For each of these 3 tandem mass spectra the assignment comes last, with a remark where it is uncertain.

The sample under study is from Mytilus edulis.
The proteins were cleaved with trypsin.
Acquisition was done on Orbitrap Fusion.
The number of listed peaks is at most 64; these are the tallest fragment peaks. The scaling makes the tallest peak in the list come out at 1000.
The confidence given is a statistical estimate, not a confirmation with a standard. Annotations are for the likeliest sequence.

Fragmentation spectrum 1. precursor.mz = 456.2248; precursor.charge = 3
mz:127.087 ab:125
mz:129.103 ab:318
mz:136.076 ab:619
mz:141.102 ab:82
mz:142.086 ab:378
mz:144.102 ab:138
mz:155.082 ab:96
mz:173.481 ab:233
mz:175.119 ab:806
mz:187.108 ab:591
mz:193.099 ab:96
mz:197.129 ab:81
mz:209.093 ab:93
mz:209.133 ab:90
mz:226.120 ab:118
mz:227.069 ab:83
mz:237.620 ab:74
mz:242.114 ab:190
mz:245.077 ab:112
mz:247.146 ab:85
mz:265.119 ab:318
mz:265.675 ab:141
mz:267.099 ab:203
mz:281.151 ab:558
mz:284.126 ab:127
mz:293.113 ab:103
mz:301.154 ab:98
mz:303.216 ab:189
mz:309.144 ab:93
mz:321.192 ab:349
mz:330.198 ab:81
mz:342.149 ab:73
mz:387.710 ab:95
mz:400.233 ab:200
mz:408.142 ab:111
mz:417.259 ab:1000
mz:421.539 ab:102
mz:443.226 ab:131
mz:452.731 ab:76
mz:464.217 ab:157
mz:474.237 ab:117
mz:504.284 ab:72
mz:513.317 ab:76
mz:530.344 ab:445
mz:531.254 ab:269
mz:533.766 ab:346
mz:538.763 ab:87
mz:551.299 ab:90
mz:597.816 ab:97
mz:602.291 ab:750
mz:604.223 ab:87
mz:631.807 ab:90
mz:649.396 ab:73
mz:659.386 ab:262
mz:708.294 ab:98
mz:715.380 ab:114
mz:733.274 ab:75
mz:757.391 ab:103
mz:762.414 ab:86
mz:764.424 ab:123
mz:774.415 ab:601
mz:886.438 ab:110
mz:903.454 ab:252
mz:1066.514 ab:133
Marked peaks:
136.08	imm Y
175.12	y1
209.13	y3^2
227.07	internal ED-H2O
245.08	internal ED
265.12	internal YE-CO
265.68	y4^2
284.13	b2-NH3
293.11	internal YE
301.15	b2
303.22	y2
321.19	y5-H2O^2
330.20	y5^2
387.71	y6^2
400.23	y3-NH3
408.14	internal YED
417.26	y3
443.23	y7-H2O^2
464.22	b3
513.32	y4-NH3
530.34	y4
533.77	y8^2
659.39	y5
708.29	b5
757.39	y6-NH3
774.42	y6
886.44	y7-NH3
903.45	y7
1066.51	y8
Assignment: NK[+58.0055]YEDEINKR [65%]

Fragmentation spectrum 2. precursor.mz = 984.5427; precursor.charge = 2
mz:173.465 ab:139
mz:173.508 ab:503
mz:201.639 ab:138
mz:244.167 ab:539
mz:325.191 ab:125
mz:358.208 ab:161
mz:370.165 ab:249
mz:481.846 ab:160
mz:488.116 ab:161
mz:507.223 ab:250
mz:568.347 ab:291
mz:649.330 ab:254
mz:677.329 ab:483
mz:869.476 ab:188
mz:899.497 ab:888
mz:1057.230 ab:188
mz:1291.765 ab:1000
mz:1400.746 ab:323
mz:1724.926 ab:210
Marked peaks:
244.17	y2
325.19	internal PLN
358.21	y3
507.22	internal PE[+14.0157]EH
568.35	y5
649.33	a6
677.33	b6
869.48	y8
899.50	y16^2
1291.77	y12
1400.75	b13
1724.93	b16
Assignment: VAPE[+14.0157]EHPVLLTEAPLNPK [20%]; or VAPEE[+14.0157]HPVLLTEAPLNPK [20%]
The site of the modification is ambiguous.

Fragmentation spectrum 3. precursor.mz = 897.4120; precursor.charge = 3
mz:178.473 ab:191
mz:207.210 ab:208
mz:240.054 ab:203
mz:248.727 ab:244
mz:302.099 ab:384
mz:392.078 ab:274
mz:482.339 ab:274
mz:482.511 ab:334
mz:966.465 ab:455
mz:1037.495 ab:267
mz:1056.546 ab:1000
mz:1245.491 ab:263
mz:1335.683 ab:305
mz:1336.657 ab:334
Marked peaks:
302.10	b3
392.08	internal DDC[+58.0055]
966.47	y9
1037.50	y10
1056.55	y20^2
Assignment: ADDC[+58.0055]DPQTSLHIGLQAGSNQFASQK isolated at M+1 [60%]